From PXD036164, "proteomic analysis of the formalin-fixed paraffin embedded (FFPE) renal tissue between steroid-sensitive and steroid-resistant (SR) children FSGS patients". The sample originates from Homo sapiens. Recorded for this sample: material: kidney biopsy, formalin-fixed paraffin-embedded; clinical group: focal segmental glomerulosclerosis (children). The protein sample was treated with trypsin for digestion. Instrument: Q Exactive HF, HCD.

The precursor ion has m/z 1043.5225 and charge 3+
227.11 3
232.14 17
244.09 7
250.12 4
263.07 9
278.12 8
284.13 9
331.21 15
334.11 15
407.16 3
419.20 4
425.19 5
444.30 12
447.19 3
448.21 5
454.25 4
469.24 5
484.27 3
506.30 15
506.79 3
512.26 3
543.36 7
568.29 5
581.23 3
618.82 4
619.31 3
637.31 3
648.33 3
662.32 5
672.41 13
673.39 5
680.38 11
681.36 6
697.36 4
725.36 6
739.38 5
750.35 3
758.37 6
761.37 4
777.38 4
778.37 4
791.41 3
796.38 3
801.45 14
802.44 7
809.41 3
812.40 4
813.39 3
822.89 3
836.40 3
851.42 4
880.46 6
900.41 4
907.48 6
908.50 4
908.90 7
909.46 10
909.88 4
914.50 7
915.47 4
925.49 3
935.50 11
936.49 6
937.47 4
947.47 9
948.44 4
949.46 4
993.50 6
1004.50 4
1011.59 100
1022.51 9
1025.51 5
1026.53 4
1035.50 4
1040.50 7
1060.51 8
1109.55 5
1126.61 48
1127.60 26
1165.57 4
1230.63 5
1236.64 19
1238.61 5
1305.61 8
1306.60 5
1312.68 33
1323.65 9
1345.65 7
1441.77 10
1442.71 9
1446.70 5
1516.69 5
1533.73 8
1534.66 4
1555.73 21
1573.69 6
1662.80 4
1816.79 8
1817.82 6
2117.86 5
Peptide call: ATEPLPK(me2)DC(cam)PVSSYNEWDPLEEVIVGR (moderate, 80%)
Neutral mass: 3127.546 Da
Annotation:
y2: 232.14
y3: 331.21
y4: 444.30
y5: 543.36
y6: 672.41
y7: 801.45
y9: 1011.59
y9 2+: 506.30
y10: 1126.61
y11: 1312.68
b5: 512.26
b9: 1040.50
b11: 1236.64
b11 2+: 618.82
b12: 1323.65
y11-NH3 2+: 648.33
y14-NH3 2+: 851.42
b3-H2O: 284.13
b9-H2O: 1022.51
b14-H2O: 1555.73
b14-H2O 2+: 778.37
b16-NH3 2+: 900.41
internal NE: 244.09
internal YN-CO: 250.12
internal YN: 278.12
internal PK(me2)DC(cam)PV: 725.36
internal PLPK(me2)DC(cam): 739.38